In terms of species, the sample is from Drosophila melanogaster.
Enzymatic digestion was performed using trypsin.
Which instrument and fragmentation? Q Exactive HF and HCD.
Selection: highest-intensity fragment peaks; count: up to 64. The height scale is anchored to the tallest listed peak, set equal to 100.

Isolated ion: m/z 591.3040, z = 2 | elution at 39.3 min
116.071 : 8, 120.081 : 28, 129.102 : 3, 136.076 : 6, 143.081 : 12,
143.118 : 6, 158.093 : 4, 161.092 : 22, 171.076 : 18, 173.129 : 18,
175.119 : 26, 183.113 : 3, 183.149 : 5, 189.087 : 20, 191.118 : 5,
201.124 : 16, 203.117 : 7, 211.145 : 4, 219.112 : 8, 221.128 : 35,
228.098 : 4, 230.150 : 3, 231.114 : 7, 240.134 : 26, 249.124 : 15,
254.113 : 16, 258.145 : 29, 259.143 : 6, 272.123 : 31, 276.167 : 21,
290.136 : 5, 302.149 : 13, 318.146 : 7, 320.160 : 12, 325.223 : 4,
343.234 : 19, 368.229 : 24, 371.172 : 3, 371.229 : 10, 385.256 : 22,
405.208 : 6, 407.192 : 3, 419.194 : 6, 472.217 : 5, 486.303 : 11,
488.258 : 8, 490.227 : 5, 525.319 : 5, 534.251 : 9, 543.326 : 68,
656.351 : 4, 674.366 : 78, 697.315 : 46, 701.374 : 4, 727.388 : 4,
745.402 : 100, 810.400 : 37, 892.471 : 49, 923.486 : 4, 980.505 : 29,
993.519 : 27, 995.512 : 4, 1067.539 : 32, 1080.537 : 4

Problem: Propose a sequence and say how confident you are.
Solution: TSTFAMGTPIR
ID confidence: 0.99

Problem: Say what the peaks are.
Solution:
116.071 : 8 [none], 120.081 : 28 [immonium F], 129.102 : 3 [none], 136.076 : 6 [none], 143.081 : 12 [none],
143.118 : 6 [none], 158.093 : 4 [y1-NH3+], 161.092 : 22 [a2+], 171.076 : 18 [b2-H2O+], 173.129 : 18 [none],
175.119 : 26 [y1+], 183.113 : 3 [none], 183.149 : 5 [int PI-CO], 189.087 : 20 [b2+], 191.118 : 5 [int FA-CO],
201.124 : 16 [none], 203.117 : 7 [none], 211.145 : 4 [int PI], 219.112 : 8 [int FA], 221.128 : 35 [int TF-CO],
228.098 : 4 [none], 230.150 : 3 [none], 231.114 : 7 [int TF-H2O], 240.134 : 26 [none], 249.124 : 15 [int TF],
254.113 : 16 [none], 258.145 : 29 [none], 259.143 : 6 [none], 272.123 : 31 [b3-H2O+], 276.167 : 21 [none],
290.136 : 5 [b3+], 302.149 : 13 [int TFA-H2O], 318.146 : 7 [none], 320.160 : 12 [int TFA], 325.223 : 4 [none],
343.234 : 19 [none], 368.229 : 24 [y3-NH3+], 371.172 : 3 [none], 371.229 : 10 [none], 385.256 : 22 [y3+],
405.208 : 6 [none], 407.192 : 3 [int STFA], 419.194 : 6 [b4-H2O+], 472.217 : 5 [none], 486.303 : 11 [y4+],
488.258 : 8 [y9-H2O++], 490.227 : 5 [b5-H2O+], 525.319 : 5 [y5-H2O+], 534.251 : 9 [none], 543.326 : 68 [y5+],
656.351 : 4 [y6-H2O+], 674.366 : 78 [y6+], 697.315 : 46 [none], 701.374 : 4 [none], 727.388 : 4 [y7-H2O+],
745.402 : 100 [y7+], 810.400 : 37 [none], 892.471 : 49 [y8+], 923.486 : 4 [none], 980.505 : 29 [none],
993.519 : 27 [y9+], 995.512 : 4 [none], 1067.539 : 32 [none], 1080.537 : 4 [none]

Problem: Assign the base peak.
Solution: The signal at m/z 745.402 corresponds to y7+, namely the last 7 residues (AMGTPIR), charge 1+.